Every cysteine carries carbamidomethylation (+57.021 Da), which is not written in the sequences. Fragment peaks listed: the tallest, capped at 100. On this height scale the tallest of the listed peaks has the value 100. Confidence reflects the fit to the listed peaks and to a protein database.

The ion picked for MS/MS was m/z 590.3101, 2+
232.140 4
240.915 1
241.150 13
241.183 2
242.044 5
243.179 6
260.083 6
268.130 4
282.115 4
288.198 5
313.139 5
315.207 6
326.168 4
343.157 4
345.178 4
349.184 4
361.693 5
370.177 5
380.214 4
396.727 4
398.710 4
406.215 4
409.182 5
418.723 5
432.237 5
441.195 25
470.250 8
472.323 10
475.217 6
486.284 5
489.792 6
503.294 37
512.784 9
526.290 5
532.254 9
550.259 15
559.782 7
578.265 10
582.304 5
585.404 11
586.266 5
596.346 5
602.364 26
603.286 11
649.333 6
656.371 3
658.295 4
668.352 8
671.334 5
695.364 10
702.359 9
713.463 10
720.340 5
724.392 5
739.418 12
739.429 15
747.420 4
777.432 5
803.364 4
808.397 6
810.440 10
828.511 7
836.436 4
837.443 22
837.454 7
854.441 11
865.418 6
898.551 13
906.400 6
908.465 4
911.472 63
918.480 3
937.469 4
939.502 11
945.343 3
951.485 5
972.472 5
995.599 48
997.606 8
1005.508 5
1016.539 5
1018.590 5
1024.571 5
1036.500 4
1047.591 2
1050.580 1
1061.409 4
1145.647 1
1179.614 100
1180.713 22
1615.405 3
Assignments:
mz,ion
288.198,y2+ +LR
602.364,y5+ +TVN
739.418,y6+ +H
854.441,y7+ +D
326.168,b3+ +[Gln->pyro-Glu]-QIT
441.195,b4+ +D
578.265,b5+ +H
1005.508,b9+
361.693,y6-NH3++
836.436,y7-H2O+
418.723,y7-H2O++
937.469,y8-H2O+
1050.580,y9-H2O+
526.290,y9-NH3++
550.259,a5+
Top candidate: [Gln->pyro-Glu]-QITDHTVNLR (prob. 0.85); alternatively another sequence or form (prob. 0.15)
Mods: cyclisation to pyroglutamate on the N-terminus | Molecular formula: C50H82N16O17 | Monoisotopic mass: 1178.6044 Da | Mass error: +1.1 ppm | Explained intensity: 16% | Bond coverage: 5 of 9 | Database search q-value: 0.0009 | Protein match: Plakophilin-2 (PKP2, Q99959) | Location: 457-466 | Protein's organism: Homo sapiens | Precursor neutral mass: 1178.606 Da | Residues whose order the peaks leave open: Q1-T3, T6-N8

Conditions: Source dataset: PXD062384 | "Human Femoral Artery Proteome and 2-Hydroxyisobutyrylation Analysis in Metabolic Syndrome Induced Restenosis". Origin (species): Homo sapiens. Proteins were proteolysed with trypsin. Analysis was carried out on timsTOF Pro. The peak lists were processed by MaxQuant, which moves fragments of known charge to their 1+ m/z.